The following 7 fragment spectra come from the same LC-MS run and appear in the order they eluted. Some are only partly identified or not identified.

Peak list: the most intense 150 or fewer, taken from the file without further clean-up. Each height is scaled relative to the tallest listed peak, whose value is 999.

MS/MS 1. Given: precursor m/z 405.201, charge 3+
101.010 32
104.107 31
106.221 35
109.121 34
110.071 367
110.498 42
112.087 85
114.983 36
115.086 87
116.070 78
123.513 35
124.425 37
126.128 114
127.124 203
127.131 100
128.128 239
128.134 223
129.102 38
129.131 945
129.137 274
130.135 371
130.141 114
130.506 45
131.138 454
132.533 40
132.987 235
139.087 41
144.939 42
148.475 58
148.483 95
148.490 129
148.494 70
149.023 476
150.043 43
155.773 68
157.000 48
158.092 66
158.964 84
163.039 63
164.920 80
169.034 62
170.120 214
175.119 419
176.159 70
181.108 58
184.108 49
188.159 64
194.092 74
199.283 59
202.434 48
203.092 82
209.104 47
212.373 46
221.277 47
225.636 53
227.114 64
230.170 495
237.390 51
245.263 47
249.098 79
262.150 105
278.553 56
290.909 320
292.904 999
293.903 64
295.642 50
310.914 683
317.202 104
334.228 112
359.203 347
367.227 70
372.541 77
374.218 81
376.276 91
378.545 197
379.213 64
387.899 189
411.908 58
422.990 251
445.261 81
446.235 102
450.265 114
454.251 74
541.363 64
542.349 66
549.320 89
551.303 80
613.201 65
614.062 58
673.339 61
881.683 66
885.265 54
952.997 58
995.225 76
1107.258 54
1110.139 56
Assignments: y1 = 175.12, y2 = 262.15, y3 = 359.20, y4 = 446.24, b1 = 317.20, b2 = 445.26, y1-NH3 = 158.09, b5-H3PO4++ = 379.21, prec-H3PO4+++ = 372.54, imm. R-NH3 = 112.09, cleaved tag = 230.17, reporter ion = 126.13, reporter ion = 127.12, reporter ion = 127.13, reporter ion = 128.13, reporter ion = 128.13, reporter ion = 129.13, reporter ion = 129.14, reporter ion = 130.14, reporter ion = 130.14, reporter ion = 131.14
Candidates:
- [TMT6plex]-SQS[Phospho]RSPSR: leaning, 70%
- [TMT6plex]-SQSRS[Phospho]PSR: doubtful, 20%
The doubt is over which residue is modified.

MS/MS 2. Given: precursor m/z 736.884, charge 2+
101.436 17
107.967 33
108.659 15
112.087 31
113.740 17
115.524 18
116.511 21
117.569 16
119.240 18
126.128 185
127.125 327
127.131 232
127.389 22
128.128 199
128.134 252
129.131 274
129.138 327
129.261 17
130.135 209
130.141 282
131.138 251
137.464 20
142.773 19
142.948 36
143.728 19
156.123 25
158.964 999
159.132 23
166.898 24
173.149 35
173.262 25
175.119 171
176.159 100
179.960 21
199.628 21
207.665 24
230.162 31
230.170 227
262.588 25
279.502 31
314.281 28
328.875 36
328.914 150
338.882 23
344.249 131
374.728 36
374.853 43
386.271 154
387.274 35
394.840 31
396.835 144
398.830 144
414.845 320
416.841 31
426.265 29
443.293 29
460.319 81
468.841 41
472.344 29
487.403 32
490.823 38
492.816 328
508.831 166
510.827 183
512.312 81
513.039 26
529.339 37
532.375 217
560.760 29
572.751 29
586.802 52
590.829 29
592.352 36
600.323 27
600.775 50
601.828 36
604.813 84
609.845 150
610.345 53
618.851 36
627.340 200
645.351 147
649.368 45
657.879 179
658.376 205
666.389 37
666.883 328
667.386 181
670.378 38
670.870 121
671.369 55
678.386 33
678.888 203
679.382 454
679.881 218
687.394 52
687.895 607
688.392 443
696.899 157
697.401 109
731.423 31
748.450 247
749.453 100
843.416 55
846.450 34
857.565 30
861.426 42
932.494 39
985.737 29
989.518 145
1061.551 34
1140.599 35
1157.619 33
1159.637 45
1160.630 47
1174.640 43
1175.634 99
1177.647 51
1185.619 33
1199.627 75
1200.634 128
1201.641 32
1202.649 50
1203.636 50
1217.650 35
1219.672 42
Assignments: y1 = 175.12, y2 = 532.38, y4 = 748.45, y4++ = 374.73, b1 = 386.27, b2 = 443.29, y4-NH3 = 731.42, y5-NH3 = 846.45, y6-H3PO4 = 932.49, y7-H3PO4 = 989.52, b2-NH3 = 426.27, b3-H3PO4 = 512.31, b4-H3PO4 = 627.34, b6-H3PO4 = 843.42, prec-H3PO4++ = 687.90, imm. R-NH3 = 112.09, cleaved tag = 230.17, reporter ion = 126.13, reporter ion = 127.13, reporter ion = 127.13, reporter ion = 128.13, reporter ion = 128.13, reporter ion = 129.13, reporter ion = 129.14, reporter ion = 130.14, reporter ion = 130.14, reporter ion = 131.14, b1 13C = 387.27, prec-H3PO4++ 13C = 688.39, y4 13C = 749.45
Candidates:
- [TMT6plex]-RGS[Phospho]DSEK[TMT6plex]R: confident, 99%
Molecular formula: C51[13C]8H104N17[15N]2O22P
Protein's organism: Homo sapiens

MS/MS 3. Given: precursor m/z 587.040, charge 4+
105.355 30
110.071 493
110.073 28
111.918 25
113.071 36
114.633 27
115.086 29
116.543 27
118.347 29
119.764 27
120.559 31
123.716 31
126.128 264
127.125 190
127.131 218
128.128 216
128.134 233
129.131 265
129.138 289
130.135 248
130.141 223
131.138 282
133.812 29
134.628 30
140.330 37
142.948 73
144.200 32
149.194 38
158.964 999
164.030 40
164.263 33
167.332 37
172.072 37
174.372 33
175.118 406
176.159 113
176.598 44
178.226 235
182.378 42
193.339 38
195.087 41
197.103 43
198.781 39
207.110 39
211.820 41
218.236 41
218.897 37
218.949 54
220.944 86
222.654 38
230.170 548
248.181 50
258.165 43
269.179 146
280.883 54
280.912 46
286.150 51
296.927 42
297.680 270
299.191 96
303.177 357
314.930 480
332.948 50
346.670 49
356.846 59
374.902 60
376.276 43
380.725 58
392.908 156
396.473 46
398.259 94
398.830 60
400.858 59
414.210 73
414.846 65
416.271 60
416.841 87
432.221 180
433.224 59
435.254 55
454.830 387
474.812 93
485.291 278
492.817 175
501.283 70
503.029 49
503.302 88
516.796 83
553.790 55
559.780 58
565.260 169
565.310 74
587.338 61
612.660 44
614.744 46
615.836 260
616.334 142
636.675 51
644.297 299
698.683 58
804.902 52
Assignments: y1 = 175.12, y2 = 303.18, y3 = 432.22, y5 = 644.30, y6++ = 501.28, y7++ = 565.31, y8++ = 615.84, b2 = 416.27, b3 = 503.30, y2-NH3 = 286.15, y3-H2O = 414.21, b2-H2O = 398.26, b3-H2O = 485.29, b9-H3PO4++ = 559.78, imm. H = 110.07, cleaved tag = 230.17, reporter ion = 126.13, reporter ion = 127.13, reporter ion = 127.13, reporter ion = 128.13, reporter ion = 128.13, reporter ion = 129.13, reporter ion = 129.14, reporter ion = 130.14, reporter ion = 130.14, reporter ion = 131.14, y3 13C = 433.22, y8++ 13C = 616.33
Candidates:
- [TMT6plex]-SVSHGS[Phospho]NHTQK[TMT6plex]PDEQR: leaning, 75%
- [TMT6plex]-S[Phospho]VSHGSNHTQK[TMT6plex]PDEQR: doubtful, 15%
- [TMT6plex]-SVS[Phospho]HGSNHTQK[TMT6plex]PDEQR: doubtful, 10%
The doubt is over which residue is modified.
Protein's organism: Homo sapiens

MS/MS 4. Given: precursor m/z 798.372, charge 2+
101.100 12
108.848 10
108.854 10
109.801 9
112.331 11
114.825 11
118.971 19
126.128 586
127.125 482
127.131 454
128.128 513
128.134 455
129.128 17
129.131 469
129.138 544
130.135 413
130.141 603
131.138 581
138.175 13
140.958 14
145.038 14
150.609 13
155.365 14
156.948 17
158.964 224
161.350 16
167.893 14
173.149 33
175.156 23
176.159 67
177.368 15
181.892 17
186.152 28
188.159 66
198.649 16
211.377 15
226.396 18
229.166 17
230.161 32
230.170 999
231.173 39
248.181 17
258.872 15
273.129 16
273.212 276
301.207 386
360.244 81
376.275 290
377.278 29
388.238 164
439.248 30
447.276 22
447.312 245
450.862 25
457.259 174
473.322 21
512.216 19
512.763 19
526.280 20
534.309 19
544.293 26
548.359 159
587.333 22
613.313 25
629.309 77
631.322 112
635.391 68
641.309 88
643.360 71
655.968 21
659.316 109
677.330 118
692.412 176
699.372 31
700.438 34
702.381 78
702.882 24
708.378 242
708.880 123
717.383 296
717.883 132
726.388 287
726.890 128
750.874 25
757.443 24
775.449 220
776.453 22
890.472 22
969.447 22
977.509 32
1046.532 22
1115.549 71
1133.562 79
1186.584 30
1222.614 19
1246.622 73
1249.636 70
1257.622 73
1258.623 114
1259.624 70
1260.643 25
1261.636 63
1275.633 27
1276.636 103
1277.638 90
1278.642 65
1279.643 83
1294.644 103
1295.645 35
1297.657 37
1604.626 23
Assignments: y1 = 376.28, y2 = 447.31, y3 = 548.36, y4 = 635.39, y5 = 692.41, b1 = 301.21, b2 = 388.24, y6-CH4SO = 775.45, y7-CH4SO = 890.47, b3-H2O = 457.26, b4-H3PO4 = 544.29, b5-H3PO4 = 659.32, a1 = 273.21, a2 = 360.24, a3 = 447.28, cleaved tag = 230.17, reporter ion = 126.13, reporter ion = 127.13, reporter ion = 127.13, reporter ion = 128.13, reporter ion = 128.13, reporter ion = 129.13, reporter ion = 129.13, reporter ion = 129.14, reporter ion = 130.14, reporter ion = 130.14, reporter ion = 131.14, cleaved tag 13C = 231.17, y1 13C = 377.28, y6-CH4SO 13C = 776.45
Candidates:
- [TMT6plex]-ASSS[Phospho]DM[Oxidation]GSTAK[TMT6plex]: tentative, 50%
- [TMT6plex]-ASS[Phospho]SDM[Oxidation]GSTAK[TMT6plex]: tentative, 45%
The doubt is over which residue is modified.
Protein's organism: Homo sapiens

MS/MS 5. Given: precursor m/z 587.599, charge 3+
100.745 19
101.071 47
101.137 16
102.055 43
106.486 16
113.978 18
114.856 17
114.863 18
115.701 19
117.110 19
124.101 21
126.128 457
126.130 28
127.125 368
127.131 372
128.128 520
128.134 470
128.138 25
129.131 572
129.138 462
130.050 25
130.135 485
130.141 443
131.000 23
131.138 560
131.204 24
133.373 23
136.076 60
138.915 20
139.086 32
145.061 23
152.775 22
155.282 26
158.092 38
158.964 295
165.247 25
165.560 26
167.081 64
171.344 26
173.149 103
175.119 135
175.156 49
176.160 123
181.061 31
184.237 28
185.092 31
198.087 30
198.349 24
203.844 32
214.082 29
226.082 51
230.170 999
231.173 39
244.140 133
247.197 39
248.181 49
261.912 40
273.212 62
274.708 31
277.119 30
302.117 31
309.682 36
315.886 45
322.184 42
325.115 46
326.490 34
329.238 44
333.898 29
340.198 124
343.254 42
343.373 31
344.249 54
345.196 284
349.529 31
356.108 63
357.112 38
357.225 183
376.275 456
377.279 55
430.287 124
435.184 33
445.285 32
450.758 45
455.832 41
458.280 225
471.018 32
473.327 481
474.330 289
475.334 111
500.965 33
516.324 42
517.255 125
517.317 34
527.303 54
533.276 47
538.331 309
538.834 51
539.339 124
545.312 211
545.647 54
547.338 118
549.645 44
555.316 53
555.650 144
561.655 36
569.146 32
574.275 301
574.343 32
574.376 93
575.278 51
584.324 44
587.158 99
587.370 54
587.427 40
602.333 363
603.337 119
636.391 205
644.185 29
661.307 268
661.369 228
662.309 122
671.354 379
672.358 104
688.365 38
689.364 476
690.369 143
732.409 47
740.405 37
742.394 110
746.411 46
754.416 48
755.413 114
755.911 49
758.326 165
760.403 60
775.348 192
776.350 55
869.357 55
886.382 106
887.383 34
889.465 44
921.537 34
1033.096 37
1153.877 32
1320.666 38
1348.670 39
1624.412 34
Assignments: y1 = 175.12, b1 = 345.20, b2 = 458.28, b3 = 545.31, b4 = 602.33, b5 = 689.36, b6 = 760.40, y1-NH3 = 158.09, y2-H3PO4 = 244.14, y3-H3PO4 = 357.23, y4-H3PO4 = 517.26, y5-H3PO4 = 574.28, y6-H3PO4 = 661.31, y7-H3PO4 = 775.35, b3-H2O = 527.30, b4-H2O = 584.32, b5-H2O = 671.35, b6-H2O = 742.39, a2 = 430.29, a3 = 517.32, a5 = 661.37, a6 = 732.41, imm. Q = 101.07, cleaved tag = 230.17, reporter ion = 126.13, reporter ion = 126.13, reporter ion = 127.13, reporter ion = 127.13, reporter ion = 128.13, reporter ion = 128.13, reporter ion = 128.14, reporter ion = 129.13, reporter ion = 129.14, reporter ion = 130.14, reporter ion = 130.14, reporter ion = 131.14, cleaved tag 13C = 231.17, y5-H3PO4 13C = 575.28, b4 13C = 603.34, y6-H3PO4 13C = 662.31, b5-H2O 13C = 672.36, b5 13C = 690.37, y7-H3PO4 13C = 776.35
Candidates:
- [TMT6plex]-DLSGSAQNSGC[Carbamidomethyl]LS[Phospho]R: confident, 99%
Molecular formula: C63[13C]4H115N21[15N]O29PS
Protein's organism: Homo sapiens

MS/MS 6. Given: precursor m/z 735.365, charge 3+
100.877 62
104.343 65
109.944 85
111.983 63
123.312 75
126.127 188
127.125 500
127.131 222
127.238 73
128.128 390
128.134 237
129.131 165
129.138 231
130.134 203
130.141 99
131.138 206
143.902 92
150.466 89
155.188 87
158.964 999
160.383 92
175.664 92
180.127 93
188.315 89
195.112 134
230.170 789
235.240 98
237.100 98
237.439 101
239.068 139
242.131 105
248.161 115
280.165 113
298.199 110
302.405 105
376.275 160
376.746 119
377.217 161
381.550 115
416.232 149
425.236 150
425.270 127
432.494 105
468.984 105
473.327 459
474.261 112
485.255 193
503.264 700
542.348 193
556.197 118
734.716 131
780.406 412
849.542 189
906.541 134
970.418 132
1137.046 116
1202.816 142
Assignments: y1 = 376.28, y2 = 473.33, y6++ = 474.26, b2 = 416.23, b3 = 503.26, y1-NH3++ = 180.13, y3-H3PO4 = 542.35, y5-H3PO4++ = 376.75, y6-H3PO4 = 849.54, y6-H3PO4++ = 425.27, b3-H2O = 485.26, b6-H3PO4 = 780.41, cleaved tag = 230.17, reporter ion = 126.13, reporter ion = 127.13, reporter ion = 127.13, reporter ion = 128.13, reporter ion = 128.13, reporter ion = 129.13, reporter ion = 129.14, reporter ion = 130.13, reporter ion = 130.14, reporter ion = 131.14
Candidates:
- [TMT6plex]-GESPPT[Phospho]PPGQPPIS[Phospho]PK[TMT6plex]: confident, 98%
Molecular formula: C87[13C]8H154N20[15N]2O33P2
Protein's organism: Homo sapiens

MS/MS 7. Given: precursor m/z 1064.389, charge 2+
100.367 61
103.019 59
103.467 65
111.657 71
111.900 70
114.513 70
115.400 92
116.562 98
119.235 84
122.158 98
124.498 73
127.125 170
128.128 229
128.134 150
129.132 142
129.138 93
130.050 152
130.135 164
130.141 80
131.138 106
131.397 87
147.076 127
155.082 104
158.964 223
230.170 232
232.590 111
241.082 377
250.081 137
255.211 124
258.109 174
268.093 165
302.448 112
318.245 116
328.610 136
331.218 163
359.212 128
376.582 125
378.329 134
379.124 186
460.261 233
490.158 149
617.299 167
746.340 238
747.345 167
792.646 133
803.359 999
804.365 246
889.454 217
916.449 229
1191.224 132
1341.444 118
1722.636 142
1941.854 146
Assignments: y1 = 147.08, b1 = 359.21, b3 = 617.30, b4 = 746.34, b5 = 803.36, b6 = 916.45, y2-H2O = 258.11, a1 = 331.22, a2 = 460.26, cleaved tag = 230.17, reporter ion = 127.13, reporter ion = 128.13, reporter ion = 128.13, reporter ion = 129.13, reporter ion = 129.14, reporter ion = 130.14, reporter ion = 130.14, reporter ion = 131.14, b4 13C = 747.35, b5 13C = 804.37
Candidates:
- [TMT6plex]-EEEEGIS[Phospho]QES[Phospho]SEEEQ: doubtful, 35%
- [TMT6plex]-EEEEGIS[Phospho]QESS[Phospho]EEEQ: doubtful, 35%
- [TMT6plex]-EEEEGISQES[Phospho]S[Phospho]EEEQ: doubtful, 15%
The doubt is over which residue is modified.
Protein's organism: Homo sapiens

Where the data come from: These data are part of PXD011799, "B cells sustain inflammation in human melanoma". The sample analysed here came from Homo sapiens. Sample conditions: material: EBV-immortalized B cells (peripheral blood and tumor-associated); extract: TiO2 phosphopeptide enrichment; fraction: 9. The digest was prepared with trypsin. Note that the data were acquired on Orbitrap Fusion Lumos with HCD fragmentation.